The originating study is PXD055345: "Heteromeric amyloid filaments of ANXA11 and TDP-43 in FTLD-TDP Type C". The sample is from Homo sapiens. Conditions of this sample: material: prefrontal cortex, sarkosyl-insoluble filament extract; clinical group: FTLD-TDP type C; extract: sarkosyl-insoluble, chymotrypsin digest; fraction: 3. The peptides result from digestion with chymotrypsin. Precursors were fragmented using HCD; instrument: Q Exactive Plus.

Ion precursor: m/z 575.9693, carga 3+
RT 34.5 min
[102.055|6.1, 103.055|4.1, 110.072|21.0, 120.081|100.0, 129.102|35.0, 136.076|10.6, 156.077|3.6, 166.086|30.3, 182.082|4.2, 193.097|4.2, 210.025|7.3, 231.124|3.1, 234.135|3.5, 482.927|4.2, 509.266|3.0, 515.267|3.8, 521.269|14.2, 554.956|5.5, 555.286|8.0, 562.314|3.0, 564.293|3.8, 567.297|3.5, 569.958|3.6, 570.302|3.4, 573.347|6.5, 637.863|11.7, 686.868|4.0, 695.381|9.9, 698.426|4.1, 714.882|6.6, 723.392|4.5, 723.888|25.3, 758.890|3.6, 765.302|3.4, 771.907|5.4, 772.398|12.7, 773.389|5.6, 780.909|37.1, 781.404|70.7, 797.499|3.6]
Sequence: DGRKIKVKGYEN(+0.98)GNF
Confidence: very likely
Mods: deamidation on N12 | Chemical formula: C76H120N22O24 | Explained intensity: 55% | Bond coverage: 7 of 14 | Neutral mass: 1724.886 Da
Peak annotations:
m/z 102.055: immonium E
m/z 120.081: immonium F
m/z 136.076: immonium Y
m/z 156.077: b3-H2O++
m/z 166.086: y1
m/z 573.347: b10++
m/z 637.863: b11++
m/z 686.868: b12-NH3++
m/z 695.381: b12++
m/z 698.426: b6
m/z 714.882: b13-H2O++
m/z 723.888: b13++
m/z 771.907: b14-H2O++
m/z 772.398: b14-NH3++
m/z 780.909: b14++
m/z 797.499: b7